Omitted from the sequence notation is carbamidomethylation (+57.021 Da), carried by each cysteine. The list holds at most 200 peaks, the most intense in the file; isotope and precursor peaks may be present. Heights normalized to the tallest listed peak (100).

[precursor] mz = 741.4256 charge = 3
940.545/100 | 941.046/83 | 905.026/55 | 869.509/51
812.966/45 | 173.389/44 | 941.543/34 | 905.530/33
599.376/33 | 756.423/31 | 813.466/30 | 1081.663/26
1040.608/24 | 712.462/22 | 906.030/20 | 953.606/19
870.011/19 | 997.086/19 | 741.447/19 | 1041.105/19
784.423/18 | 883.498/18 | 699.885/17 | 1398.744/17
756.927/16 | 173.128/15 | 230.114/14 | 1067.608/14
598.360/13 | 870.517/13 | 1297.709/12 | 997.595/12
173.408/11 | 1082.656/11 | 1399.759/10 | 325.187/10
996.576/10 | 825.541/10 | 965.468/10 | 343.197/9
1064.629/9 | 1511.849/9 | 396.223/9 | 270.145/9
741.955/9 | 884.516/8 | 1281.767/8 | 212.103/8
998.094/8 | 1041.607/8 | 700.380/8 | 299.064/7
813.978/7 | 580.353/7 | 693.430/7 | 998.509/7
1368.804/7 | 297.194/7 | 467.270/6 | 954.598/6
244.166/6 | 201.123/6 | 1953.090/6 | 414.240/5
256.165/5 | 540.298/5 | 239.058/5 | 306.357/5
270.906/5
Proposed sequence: AASIAALLLTTEALVADKPEPK, probability 0.99
Modifications: none
Monoisotopic mass: 2221.2569 Da
Mass error: -0.9 ppm
Explained intensity: 74%
Bonds covered: 14 of 21
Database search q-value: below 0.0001
Protein match: Chaperonin GroEL (groEL2, A0A0D8FX83)
Residues: 506-527
Precursor neutral mass: 2221.255 Da
Specificity: one end was not made by the enzyme
Explained peaks:
mz,ion
244.166,y2 +PK
784.423,y7
883.498,y8 +V
996.576,y9 +L
1067.608,y10 +A
1297.709,y12 +TE
1398.744,y13 +T
699.885,y13++
1511.849,y14 +L
756.423,y14++
812.966,y15++ +L
869.509,y16++ +L
905.026,y17++ +A
940.545,y18++ +A
997.086,y19++ +I
1040.608,y20++ +S
230.114,b3 +AAS
343.197,b4 +I
414.240,b5 +A
598.360,b7 +AL
212.103,b3-H2O
325.187,b4-H2O
396.223,b5-H2O
467.270,b6-H2O
580.353,b7-H2O
693.430,b8-H2O
173.128,internal SI-CO
201.123,internal SI
256.165,internal IAA
700.380,y13++ 13C
756.927,y14++ 13C
813.466,y15++ 13C
870.011,y16++ 13C
870.517,y16++ 13C2
905.530,y17++ 13C
906.030,y17++ 13C2
941.046,y18++ 13C
941.543,y18++ 13C2
997.595,y19++ 13C
998.094,y19++ 13C2
1041.105,y20++ 13C
1041.607,y20++ 13C2
1399.759,y13 13C

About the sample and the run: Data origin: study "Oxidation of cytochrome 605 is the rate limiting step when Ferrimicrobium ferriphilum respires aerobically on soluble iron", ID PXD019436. The sample was sourced from Ferrimicrobium acidiphilum DSM 19497. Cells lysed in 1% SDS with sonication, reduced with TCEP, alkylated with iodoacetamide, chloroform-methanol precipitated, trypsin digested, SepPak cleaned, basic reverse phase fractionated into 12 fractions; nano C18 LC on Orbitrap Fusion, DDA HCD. Digestion of the proteins employed trypsin. These are HCD spectra acquired on Orbitrap Fusion.